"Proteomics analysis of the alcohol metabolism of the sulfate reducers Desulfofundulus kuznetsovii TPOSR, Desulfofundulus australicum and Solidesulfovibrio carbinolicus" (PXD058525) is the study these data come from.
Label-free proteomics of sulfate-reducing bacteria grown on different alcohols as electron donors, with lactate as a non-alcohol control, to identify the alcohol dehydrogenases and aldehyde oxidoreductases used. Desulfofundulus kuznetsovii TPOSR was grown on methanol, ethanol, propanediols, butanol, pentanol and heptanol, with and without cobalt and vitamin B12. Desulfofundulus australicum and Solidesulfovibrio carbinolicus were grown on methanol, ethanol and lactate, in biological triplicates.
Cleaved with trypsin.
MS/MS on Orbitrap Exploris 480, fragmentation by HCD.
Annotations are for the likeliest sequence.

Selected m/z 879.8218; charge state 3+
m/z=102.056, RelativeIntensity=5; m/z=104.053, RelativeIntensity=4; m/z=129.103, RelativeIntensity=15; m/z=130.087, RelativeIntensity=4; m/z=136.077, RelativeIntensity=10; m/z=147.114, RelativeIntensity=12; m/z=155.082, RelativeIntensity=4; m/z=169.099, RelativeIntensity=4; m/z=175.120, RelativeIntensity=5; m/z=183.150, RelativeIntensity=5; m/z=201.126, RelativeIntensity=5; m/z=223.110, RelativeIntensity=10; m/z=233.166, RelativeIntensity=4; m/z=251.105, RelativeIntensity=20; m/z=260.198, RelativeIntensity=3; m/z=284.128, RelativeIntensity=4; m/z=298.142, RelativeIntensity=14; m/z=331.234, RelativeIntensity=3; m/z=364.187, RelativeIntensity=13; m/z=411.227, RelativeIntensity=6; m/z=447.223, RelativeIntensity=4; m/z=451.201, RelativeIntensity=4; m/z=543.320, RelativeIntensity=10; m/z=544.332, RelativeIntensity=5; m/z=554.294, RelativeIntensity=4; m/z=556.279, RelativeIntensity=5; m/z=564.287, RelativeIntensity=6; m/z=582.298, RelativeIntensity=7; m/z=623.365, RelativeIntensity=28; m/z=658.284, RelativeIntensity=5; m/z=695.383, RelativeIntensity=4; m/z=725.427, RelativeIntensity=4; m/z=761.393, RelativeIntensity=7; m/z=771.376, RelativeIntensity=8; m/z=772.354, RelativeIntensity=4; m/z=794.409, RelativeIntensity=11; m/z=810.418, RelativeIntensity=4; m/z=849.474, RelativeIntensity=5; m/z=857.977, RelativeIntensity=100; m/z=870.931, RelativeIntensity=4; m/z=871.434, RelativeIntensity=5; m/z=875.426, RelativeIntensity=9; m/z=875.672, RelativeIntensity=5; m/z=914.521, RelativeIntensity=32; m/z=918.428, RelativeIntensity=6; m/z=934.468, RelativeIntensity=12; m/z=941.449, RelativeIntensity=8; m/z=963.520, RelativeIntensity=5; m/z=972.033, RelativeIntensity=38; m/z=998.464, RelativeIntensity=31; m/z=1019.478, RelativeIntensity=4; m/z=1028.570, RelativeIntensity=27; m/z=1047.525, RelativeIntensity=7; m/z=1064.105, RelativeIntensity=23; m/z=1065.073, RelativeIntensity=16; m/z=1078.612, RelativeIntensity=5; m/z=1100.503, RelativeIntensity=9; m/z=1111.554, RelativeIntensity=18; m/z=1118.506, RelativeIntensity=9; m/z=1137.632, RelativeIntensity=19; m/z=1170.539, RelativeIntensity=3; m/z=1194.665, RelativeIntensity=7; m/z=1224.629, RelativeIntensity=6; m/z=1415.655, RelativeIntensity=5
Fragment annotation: Imm-Y = 136.077 | y1 = 175.120 | a2 = 223.110 | b2 = 251.105 | b3 = 364.187 | b5-H2O = 564.287 | b5 = 582.298 | y12^2 = 623.365 | b6 = 695.383 | y7 = 725.427 | b7 = 810.418 | y17-NH3^2 = 849.474 | y17^2 = 857.977 | y18^2 = 914.521 | y19-NH3^2 = 963.520 | y19^2 = 972.033 | y20^2 = 1028.570 | y21^2 = 1064.105 | y22^2 = 1137.632
Top hit: SYIFALDIPSGLDGLHGRPSPVAVR, probability 90%
Modifications: none; Monoisotopic mass: 2636.4075 Da; Mass error: +13.7 ppm; Bonds covered: 10 of 24; Observed mass: 2636.444 Da; Residues the ladder does not order: S1-Y2, P9-D13, G14-R18, P19-V24